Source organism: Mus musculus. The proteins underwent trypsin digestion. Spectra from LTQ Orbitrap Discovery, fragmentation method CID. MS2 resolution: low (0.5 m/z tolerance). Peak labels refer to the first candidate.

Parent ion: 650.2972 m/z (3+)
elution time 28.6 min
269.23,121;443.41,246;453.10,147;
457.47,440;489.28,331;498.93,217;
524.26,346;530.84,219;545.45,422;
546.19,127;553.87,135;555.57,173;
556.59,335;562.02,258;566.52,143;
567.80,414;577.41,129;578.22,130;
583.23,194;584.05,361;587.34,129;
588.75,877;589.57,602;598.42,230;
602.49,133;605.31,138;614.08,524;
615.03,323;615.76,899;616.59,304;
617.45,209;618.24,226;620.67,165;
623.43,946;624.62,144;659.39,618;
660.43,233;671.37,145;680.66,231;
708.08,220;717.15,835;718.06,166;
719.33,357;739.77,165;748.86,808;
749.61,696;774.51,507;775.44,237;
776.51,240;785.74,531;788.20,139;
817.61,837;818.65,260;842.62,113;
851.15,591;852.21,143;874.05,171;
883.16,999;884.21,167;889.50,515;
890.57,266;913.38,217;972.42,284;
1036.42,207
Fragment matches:
883.16  y_15 2+
615.76  y_11 2+
817.61  y_14 2+
748.86  y_13 2+
659.39  y_6
889.50  y_8
774.51  y_7
457.47  b_8 2+
545.45  y_14 3+
719.33  b_6
489.28  y_4
890.57  y_8 13C
775.44  y_7 13C
660.43  y_6 13C
530.84  b_9 2+
913.38  b_8
1036.42  y_9
874.05  y_15-H2O 2+
602.49  y_5
587.34  y_10 2+
Suggested sequence: AIMHHEGHM[Oxidation]DDGLNLSR
Match confidence: confident, 99%
Chemical formula: C79H125N27O27S2; Monoisotopic mass: 1947.8680 Da; Precursor mass error: +0.9 ppm; Matched intensity: 39%; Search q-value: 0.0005; Protein match: Ryanodine receptor 2 (Ryr2, E9Q401); Order not shown by the fragments: A1-I2, H5-E6, N14-R17